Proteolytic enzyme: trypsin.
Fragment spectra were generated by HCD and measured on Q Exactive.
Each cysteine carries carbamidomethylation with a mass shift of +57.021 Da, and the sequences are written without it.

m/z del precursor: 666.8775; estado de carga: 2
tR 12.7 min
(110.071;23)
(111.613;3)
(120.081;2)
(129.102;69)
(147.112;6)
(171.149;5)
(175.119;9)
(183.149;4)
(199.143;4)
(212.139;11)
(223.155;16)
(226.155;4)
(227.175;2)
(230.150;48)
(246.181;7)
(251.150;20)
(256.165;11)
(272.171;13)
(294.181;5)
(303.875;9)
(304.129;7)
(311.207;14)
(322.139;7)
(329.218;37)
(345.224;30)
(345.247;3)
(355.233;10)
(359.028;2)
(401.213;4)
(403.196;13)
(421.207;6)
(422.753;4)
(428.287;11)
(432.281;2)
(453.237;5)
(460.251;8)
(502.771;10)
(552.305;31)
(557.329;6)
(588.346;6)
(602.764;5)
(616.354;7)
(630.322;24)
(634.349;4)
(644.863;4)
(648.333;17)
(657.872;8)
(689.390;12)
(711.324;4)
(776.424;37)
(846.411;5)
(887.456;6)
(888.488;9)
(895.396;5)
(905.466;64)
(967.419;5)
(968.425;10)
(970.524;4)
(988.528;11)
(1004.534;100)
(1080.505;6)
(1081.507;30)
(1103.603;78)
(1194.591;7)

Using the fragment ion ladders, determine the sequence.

At charge 2+, a precursor m/z of 666.8775 gives a neutral mass of 1331.740 Da.

y ladder, read from the C-terminal end, beginning with water plus a proton (19.018):
y1 175.119: +156.101 = R
y3 345.224: +170.105 = maybe A + V, or G + L/I; order not shown
y4 460.251: +115.027 = D
y5 588.346: +128.095 = K
y6 689.390: +101.044 = T
y7 776.424: +87.034 = S
y8 905.466: +129.042 = E
y9 1004.534: +99.068 = V
y10 1103.603: +99.069 = V
Taking the last y ion from MH+ leaves 229.14 = maybe K + T; order not shown

b series read N-terminus first; origin at a proton (1.007):
b2 230.150: +229.143 = maybe K + T; order not shown
b3 329.218: +99.068 = V
b4 428.287: +99.069 = V
b5 557.329: +129.042 = E
b ion 988.528: +431.199 = a gap (residues unknown)
MH+ - H2O - last b ion: 326.21 = a gap (residues unknown)

Sequence with mass gaps: <229.143>VVESTKD<170.105>R.

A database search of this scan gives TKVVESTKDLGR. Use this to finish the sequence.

229.143 Da is TK, whose residues add up to 229.143.
170.105 Da is LG, whose residues add up to 170.106.
Total: 1331.741 Da calculated, 1331.740 Da from the precursor.

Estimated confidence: 99%
Peaks accounted for:
  1004.534 y9
  1103.603 y10
  905.466 y8
  230.150 b2
  776.424 y7
  329.218 b3
  552.305 y10^2+
  345.224 y3
  311.207 b3-H2O
  689.390 y6
  428.287 b4
  212.139 b2-H2O
  988.528 b9
  502.771 y9^2+
  175.119 y1
  460.251 y4
  657.872 precursor-H2O^2+
  616.354 y11^2+
  557.329 b5
  588.346 y5
  887.456 y8-H2O
  171.149 int VV-CO
  453.237 y8^2+
  199.143 int VV
  970.524 b9-H2O